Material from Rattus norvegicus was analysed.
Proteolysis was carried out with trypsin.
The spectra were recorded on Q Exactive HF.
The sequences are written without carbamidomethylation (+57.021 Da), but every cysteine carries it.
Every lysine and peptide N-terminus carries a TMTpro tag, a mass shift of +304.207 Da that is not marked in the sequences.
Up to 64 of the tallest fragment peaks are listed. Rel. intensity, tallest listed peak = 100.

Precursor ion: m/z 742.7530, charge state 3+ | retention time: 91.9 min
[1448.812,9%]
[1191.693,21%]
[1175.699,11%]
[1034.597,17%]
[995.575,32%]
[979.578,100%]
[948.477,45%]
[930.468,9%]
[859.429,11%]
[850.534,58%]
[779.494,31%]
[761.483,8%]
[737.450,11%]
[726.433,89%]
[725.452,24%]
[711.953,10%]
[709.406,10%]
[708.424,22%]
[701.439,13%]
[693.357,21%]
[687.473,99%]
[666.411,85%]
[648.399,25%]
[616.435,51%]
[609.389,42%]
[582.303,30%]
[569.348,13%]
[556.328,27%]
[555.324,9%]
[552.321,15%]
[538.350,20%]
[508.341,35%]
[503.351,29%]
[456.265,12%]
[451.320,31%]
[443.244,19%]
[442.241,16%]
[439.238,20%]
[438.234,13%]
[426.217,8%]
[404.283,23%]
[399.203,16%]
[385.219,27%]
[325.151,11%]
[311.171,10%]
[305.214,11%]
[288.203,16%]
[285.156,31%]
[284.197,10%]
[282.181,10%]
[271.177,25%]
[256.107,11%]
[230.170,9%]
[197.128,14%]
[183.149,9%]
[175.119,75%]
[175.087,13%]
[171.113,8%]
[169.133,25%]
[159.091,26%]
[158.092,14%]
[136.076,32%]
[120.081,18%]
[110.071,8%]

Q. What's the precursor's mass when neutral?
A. 2225.237 Da, i.e. (m/z − 1.00728) × 3.

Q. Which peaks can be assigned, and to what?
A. 666.41 y10-H2O++; 850.53 y5+; 948.48 b6+; 609.39 y3+; 451.32 y1+; 693.36 b3+; 538.35 y2+; 120.08 imm F; 859.43 b5-H2O+; 305.21 cleaved tag; 737.45 y4+; 282.18 int. APL; 930.47 b6-H2O+

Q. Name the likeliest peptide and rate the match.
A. LCDPSAPLAFLQASK
Estimated confidence: confident

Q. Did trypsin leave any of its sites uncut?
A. No site was missed.

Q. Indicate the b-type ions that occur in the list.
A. b3 and b6.

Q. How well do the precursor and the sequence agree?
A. The error is -0.2 ppm relative to the theoretical m/z of 742.7531.

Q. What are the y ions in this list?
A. y1, y2, y3, y4 and y5.